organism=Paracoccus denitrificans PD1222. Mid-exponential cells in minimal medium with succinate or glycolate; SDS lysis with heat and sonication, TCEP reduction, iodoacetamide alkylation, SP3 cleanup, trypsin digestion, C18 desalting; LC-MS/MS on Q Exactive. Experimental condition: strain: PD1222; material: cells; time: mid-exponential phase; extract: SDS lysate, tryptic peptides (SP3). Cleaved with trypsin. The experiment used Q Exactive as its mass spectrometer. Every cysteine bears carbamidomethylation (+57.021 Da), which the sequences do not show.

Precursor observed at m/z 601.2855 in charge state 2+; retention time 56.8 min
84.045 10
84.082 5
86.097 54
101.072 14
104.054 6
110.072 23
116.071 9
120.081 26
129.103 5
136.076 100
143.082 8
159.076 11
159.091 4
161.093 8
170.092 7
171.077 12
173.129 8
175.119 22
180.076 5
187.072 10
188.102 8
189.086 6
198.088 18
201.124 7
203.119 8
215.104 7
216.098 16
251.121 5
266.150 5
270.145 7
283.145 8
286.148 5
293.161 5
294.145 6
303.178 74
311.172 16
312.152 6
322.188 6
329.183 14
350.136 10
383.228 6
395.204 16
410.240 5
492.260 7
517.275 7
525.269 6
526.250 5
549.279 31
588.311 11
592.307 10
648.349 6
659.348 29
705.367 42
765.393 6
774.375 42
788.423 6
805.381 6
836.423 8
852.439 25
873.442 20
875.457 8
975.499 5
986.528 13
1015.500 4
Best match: DAYFGVGPGYR
Probability correct: 99%
Alternatives: nothing close
Modifications: none | Theoretical neutral mass: 1200.5564 Da | Precursor error: +0.1 ppm | Bonds covered: 8 of 10 | Precursor neutral mass: 1200.556 Da | Stretches of unproven order: D1-A2, G9-Y10
Assigned peaks: 175.119 y1 | 395.204 y3 | 492.260 y4 | 549.279 y5 | 648.349 y6 | 705.367 y7 | 852.439 y8 | 1015.500 y9 | 187.072 b2 | 350.136 b3 | 159.076 a2 | 311.172 internal-GVGP | 120.081 imm. F | 136.076 imm. Y